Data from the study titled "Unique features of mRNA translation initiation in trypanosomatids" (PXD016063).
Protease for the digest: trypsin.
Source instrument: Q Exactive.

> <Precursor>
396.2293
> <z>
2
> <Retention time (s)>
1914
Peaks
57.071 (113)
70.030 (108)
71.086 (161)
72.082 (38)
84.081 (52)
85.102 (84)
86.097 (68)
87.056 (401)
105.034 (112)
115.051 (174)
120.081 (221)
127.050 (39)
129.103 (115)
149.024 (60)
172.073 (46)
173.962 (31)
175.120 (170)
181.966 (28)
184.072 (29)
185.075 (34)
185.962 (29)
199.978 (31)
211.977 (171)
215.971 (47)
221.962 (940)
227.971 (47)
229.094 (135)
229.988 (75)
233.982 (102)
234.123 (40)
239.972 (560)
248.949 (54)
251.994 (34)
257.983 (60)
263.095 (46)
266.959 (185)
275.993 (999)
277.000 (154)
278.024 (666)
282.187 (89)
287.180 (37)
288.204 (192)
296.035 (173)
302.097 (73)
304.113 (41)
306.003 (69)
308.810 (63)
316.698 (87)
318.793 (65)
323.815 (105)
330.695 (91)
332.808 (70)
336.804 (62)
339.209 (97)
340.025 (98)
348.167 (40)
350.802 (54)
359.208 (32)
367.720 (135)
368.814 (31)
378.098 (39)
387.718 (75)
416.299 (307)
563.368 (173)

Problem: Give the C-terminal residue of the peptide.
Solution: Arginine (R).

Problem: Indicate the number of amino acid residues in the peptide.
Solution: 7 residues.

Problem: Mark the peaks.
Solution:
  175.120 y1
  288.204 y2
  416.299 y3
  563.368 y4
  282.187 y4 2+
  339.209 y5 2+
  367.720 y6 2+
  115.051 b2
  229.094 b3
  330.695 y5-NH3 2+
  359.208 y6-NH3 2+
  87.056 a2
  387.718 prec-NH3 2+
  84.081 imm(K-NH3)
  86.097 imm(L/I)
  120.081 imm(F)

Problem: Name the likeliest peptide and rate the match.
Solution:
1. GGNFKLR (confidence 0.90)
2. GGNFKIR (confidence 0.10)

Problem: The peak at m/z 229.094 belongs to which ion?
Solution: For m/z 229.094, the assignment is b3: the first 3 residues (GGN), charge 1+.